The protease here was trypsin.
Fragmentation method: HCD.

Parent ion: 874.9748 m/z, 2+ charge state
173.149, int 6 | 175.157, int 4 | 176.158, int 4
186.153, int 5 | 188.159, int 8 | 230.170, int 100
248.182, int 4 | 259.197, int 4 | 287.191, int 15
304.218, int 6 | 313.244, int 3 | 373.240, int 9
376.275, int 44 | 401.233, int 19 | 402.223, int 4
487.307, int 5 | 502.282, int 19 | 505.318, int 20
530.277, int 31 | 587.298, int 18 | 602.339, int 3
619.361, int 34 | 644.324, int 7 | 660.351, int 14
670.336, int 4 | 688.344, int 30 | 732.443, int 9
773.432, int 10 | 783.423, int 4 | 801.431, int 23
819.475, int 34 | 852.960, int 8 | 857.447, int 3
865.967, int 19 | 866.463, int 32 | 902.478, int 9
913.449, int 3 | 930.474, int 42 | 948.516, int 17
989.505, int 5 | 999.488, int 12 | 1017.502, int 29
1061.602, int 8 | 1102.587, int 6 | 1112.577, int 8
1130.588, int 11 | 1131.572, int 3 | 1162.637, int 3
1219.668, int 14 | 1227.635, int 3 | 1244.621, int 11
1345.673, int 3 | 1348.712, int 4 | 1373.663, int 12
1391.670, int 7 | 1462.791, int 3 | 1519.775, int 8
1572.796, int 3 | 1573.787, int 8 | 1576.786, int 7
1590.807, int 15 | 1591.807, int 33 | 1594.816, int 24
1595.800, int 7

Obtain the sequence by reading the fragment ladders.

From precursor m/z 874.9748 and charge 2+, the neutral mass comes to 1747.935 Da.

For the y series, read from the C-terminus and start from water plus a proton (19.018):
y1 376.275: +357.257 = K(+229.16)
y2 505.318: +129.043 = E
y3 619.361: +114.043 = N
y4 732.443: +113.082 = L/I
y5 819.475: +87.032 = S
y6 948.516: +129.041 = E
y7 1061.602: +113.086 = L/I
y8 1162.637: +101.035 = T
y9 1219.668: +57.031 = G
y10 1348.712: +129.044 = E
End of the y ladder to MH+: 400.23 = a gap, perhaps G + N, after taking off the terminal +229.16

Stepping through the b ions from the N-terminus, beginning from a proton (1.007):
b1 287.191: +286.184 = G with the terminal +229.16
b2 401.233: +114.042 = N
b3 530.277: +129.044 = E
b4 587.298: +57.021 = G
b5 688.344: +101.046 = T
b6 801.431: +113.087 = L/I
b7 930.474: +129.043 = E
b8 1017.502: +87.028 = S
b9 1130.588: +113.086 = L/I
b10 1244.621: +114.033 = N
b11 1373.663: +129.042 = E
From the last b ion to the whole peptide (MH+ - H2O): 357.27 = K(+229.16)

Match = [TMT6plex]-GNEGTLESINEK[TMT6plex], mass (calc.) = 1747.936 Da. The ladders do not distinguish L from I.

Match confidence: very strong
Fragment matches: 230.170 [cleaved tag], 259.197 [a1], 287.191 [b1], 373.240 [a2], 376.275 [y1], 401.233 [b2], 487.307 [y2-H2O], 502.282 [a3], 505.318 [y2], 530.277 [b3], 587.298 [b4], 602.339 [y3-NH3], 619.361 [y3], 660.351 [a5], 670.336 [b5-H2O], 688.344 [b5], 732.443 [y4], 773.432 [a6], 783.423 [b6-H2O], 801.431 [b6], 819.475 [y5], 865.967 [parent-H2O++], 866.463 [parent-NH3++], 902.478 [a7], 913.449 [b7-NH3], 930.474 [b7], 948.516 [y6], 989.505 [a8], 999.488 [b8-H2O], 1017.502 [b8], 1061.602 [y7], 1102.587 [a9], 1112.577 [b9-H2O], 1130.588 [b9], 1162.637 [y8], 1219.668 [y9], 1244.621 [b10], 1345.673 [a11], 1348.712 [y10], 1373.663 [b11]